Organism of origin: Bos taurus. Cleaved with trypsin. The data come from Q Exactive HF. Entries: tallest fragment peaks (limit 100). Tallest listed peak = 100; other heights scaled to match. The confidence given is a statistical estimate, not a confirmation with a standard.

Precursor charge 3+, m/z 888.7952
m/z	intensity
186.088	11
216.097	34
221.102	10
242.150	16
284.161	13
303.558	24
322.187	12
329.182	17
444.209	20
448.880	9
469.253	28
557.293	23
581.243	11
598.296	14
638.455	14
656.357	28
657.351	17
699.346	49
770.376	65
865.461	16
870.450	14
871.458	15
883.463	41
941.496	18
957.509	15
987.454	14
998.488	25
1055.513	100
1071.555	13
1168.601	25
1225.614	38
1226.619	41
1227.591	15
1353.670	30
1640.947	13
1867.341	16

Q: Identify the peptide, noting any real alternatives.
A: {"TNLDLVLDWLQGAGLGDIATEFFR": "99%"}

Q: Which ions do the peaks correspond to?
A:
  186.088 int QG
  216.097 b2
  242.150 int LQ
  322.187 y2
  329.182 b3
  444.209 b4
  469.253 y3
  557.293 b5
  598.296 y4
  656.357 b6
  699.346 y5
  770.376 y6
  865.461 y7-H2O
  883.463 y7
  998.488 y8
  1055.513 y9
  1168.601 y10
  1225.614 y11
  1226.619 y11 isotope
  1353.670 y13

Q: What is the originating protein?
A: Ras-interacting protein 1 (RASIP1, E1BDB1), residues 907 to 930.

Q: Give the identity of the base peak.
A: Ion y9 is the peak at m/z 1055.513: the last 9 residues (GDIATEFFR), charge 1+.

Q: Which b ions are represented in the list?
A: b2, b3, b4, b5 and b6.